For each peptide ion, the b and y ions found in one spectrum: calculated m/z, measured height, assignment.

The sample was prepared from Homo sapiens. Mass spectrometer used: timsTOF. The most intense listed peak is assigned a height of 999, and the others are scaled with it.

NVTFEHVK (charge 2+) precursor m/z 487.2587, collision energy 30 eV
(246.1812 497) y2+
(383.2401 264) y3+
(512.2827 340) y4+
(591.2773 122) b5+
(659.3511 335) y5+
(760.3988 999) y6+
(827.4046 188) b7+
(859.4672 117) y7+

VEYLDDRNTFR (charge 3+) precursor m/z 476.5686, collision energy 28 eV
(347.1932 551) y5++
(404.7067 517) y6++
(423.2350 126) y3+
(462.2201 77) y7++
(503.2354 459) b8++
(518.7621 268) y8++
(537.2780 207) y4+
(600.2938 999) y9++
(620.2926 280) b5+
(664.8151 486) y10++
(693.3791 161) y5+
(1036.5171 149) y8+

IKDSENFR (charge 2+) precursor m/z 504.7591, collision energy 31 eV
(436.2303 272) y3+
(565.2729 580) y4+
(652.3049 999) y5+
(767.3318 852) y6+
(895.4268 281) y7+

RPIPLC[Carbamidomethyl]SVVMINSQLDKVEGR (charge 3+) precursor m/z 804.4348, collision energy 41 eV
(361.1830 452) y3+
(367.2452 615) b3+
(412.7260 487) b7++
(460.2514 538) y4+
(462.2602 350) b8++
(511.7944 931) b9++
(516.2776 999) y9++
(573.2991 401) y10++
(577.3146 862) b10++
(577.3820 444) b5+
(588.3464 196) y5+
(629.8411 760) y11++
(703.3734 640) y6+
(737.4127 623) b6+
(744.8956 794) y13++
(794.4298 273) y14++
(798.4235 845) b14++
(816.4574 598) y7+
(824.4447 248) b7+
(837.9458 589) y15++
(923.5131 572) b8+
(944.5160 478) y8+
(1022.5815 768) b9+
(1026.0607 512) b18++
(1031.5480 452) y9+
(1145.5909 700) y10+
(1153.6221 538) b10+
(1258.6750 410) y11+
(1266.7061 529) b11+
(1380.7490 171) b12+

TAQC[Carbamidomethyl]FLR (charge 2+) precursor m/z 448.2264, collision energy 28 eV
(288.2030 342) y2+
(301.1506 121) b3+
(435.2714 191) y3+
(461.1813 35) b4+
(595.3021 805) y4+
(723.3607 999) y5+
(794.3978 191) y6+

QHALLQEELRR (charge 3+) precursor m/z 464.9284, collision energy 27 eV
(337.1619 351) b3+
(444.3041 430) y3+
(450.2459 424) b4+
(472.2696 369) y7++
(528.8116 678) y8++
(563.3300 412) b5+
(564.3302 999) y9++
(573.3467 381) y4+
(632.8597 672) y10++
(691.3886 563) b6+
(702.3893 266) y5+
(830.4479 339) y6+
(943.5320 224) y7+

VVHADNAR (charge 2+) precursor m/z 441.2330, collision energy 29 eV
(336.2030 384) b3+
(360.1990 327) y3+
(475.2259 480) y4+
(546.2631 999) y5+
(636.3100 532) b6+
(683.3220 897) y6+
(782.3904 340) y7+

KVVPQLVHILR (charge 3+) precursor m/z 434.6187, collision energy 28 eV
(269.6766 495) y4++
(401.2871 730) y3+
(488.3085 680) y8++
(537.8428 999) y9++
(538.3460 764) y4+
(552.3504 562) b5+
(637.4144 420) y5+
(665.4344 638) b6+
(750.4985 923) y6+
(878.5571 101) y7+
(975.6098 546) y8+

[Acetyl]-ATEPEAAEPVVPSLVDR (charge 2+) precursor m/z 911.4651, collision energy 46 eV
(570.2406 262) b5+
(641.2777 500) b6+
(686.3832 593) y6+
(712.3148 711) b7+
(785.4516 364) y7+
(938.4102 347) b9+
(981.5728 999) y9+
(1110.6154 229) y10+
(1478.7849 279) y14+

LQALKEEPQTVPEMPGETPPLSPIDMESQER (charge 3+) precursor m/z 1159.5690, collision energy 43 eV
(313.1870 267) b3+
(519.2521 338) y4+
(552.7531 830) y9++
(554.3661 626) b5+
(569.8088 415) b10++
(619.3430 528) b11++
(648.2947 478) y5+
(667.8694 612) b12++
(683.4086 570) b6+
(732.3907 725) b13++
(749.8640 950) y13++
(779.3352 464) y6+
(797.9109 457) b14++
(800.3878 844) y14++
(812.4512 415) b7+
(909.5040 183) b8+
(939.4693 485) b17++
(941.9462 886) y17++
(989.9932 422) b18++
(1007.4664 570) y18++
(1037.5626 478) b9+
(1104.4990 345) y9+
(1120.5142 999) y20++
(1138.6102 535) b10+
(1170.0483 310) y21++
(1187.1040 197) b22++
(1237.6787 739) b11+
(1284.6014 373) y23++
(1401.6678 331) y12+
(1498.7206 134) y13+

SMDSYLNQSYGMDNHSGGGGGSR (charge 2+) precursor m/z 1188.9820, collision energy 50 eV
(421.1388 396) b4+
(584.2021 818) b5+
(697.2861 405) b6+
(771.3492 314) y9+
(939.3876 528) b8+
(1000.4191 751) y11+
(1026.4197 363) b9+
(1188.4811 652) y13+
(1189.4830 999) b10+

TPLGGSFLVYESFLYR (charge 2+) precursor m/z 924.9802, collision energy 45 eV
(369.2133 678) b4+
(426.2347 521) b5+
(513.2667 756) b6+
(660.3351 556) b7+
(773.4192 487) b8+
(814.4094 999) y6+
(977.4727 573) y7+
(1035.5509 226) b10+
(1076.5411 434) y8+
(1189.6252 417) y9+
(1537.7686 513) y13+

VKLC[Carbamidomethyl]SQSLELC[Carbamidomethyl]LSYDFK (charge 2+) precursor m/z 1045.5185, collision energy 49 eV
(659.3035 484) y5+
(716.3760 164) b6+
(772.3876 316) y6+
(916.4921 246) b8+
(1045.5023 644) y8+
(1045.5347 999) b9+
(1318.6494 320) b11+

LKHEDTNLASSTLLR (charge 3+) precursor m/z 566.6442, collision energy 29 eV
(419.7063 385) b7++
(476.2484 735) b8++
(502.3347 477) y4+
(511.7669 599) b9++
(555.2829 426) b10++
(589.3668 345) y5+
(623.3148 664) b5+
(676.3988 999) y6+
(724.3624 254) b6+
(728.8732 330) y13++
(747.4359 512) y7+
(838.4053 345) b7+
(860.5200 380) y8+
(951.4894 127) b8+
(1022.5266 487) b9+